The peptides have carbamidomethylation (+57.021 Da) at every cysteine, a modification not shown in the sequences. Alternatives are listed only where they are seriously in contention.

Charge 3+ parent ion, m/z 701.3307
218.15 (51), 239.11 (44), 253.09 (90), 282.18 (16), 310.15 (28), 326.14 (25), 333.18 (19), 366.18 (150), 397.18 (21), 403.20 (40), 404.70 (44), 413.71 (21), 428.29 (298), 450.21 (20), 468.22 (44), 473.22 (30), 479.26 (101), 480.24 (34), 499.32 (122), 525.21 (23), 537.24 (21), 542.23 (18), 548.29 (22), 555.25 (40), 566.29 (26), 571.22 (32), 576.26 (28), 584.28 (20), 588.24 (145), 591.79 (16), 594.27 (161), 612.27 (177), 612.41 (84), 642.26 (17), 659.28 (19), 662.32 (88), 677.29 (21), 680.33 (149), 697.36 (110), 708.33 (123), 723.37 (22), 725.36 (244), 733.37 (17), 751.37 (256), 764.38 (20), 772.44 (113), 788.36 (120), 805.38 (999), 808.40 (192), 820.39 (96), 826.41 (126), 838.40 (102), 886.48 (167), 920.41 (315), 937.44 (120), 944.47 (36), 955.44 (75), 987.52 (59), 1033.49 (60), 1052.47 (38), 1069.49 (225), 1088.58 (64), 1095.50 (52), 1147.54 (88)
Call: THASASGLTENLDPNNFDAK - very strong, 99%
Elemental formula: C88H136N26O34 | Calculated mass: 2100.9712 Da | Error: -0.5 ppm | Backbone bonds with an ion: 16 of 19 | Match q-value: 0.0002 | Source protein: RNA helicase (PPAR00522_LOCUS20516, A0A7S0VIB7) | Precursor neutral mass: 2100.970 Da | Order not fixed by the main ion series: T1-H2, A19-K20
Fragment assignments: 805.38 -> y7 | 920.41 -> y8 | 725.36 -> b8 | 1069.49 -> b11 | 808.40 -> b9-H2O | 612.27 -> b7 | 594.27 -> b7-H2O | 588.24 -> internal-PNNFD | 826.41 -> b9 | 708.33 -> y6 | 788.36 -> y7-NH3 | 937.44 -> b10-H2O | 697.36 -> a8 | 1147.54 -> y10 | 955.44 -> b10 | 1033.49 -> y9 | 218.15 -> y2 | 468.22 -> b5 | 239.11 -> b2 | 404.70 -> b9-H2O^2+ | 403.20 -> y7^2+ | 555.25 -> b6 | 1052.47 -> b11-NH3 | 480.24 -> y4 | 473.22 -> internal-PNNF | 310.15 -> b3 | 326.14 -> internal-PNN | 537.24 -> b6-H2O | 397.18 -> b4 | 413.71 -> b9^2+ | 584.28 -> a7 | 450.21 -> b5-H2O | 333.18 -> y3 | 659.28 -> internal-PNNFDA | 591.79 -> b12^2+

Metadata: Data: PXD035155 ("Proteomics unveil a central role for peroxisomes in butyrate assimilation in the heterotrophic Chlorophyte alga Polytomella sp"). The sample is from Polytomella sp. SAG 198.80. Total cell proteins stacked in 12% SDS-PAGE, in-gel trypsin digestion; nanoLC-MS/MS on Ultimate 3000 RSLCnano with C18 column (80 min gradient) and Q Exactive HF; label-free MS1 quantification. Recorded for this sample: strain: SAG 198.80; material: cells; medium: HBP medium with butyrate (1 gC/L); time: exponential growth phase. The protein sample was treated with trypsin for digestion. Data were collected on Q Exactive HF.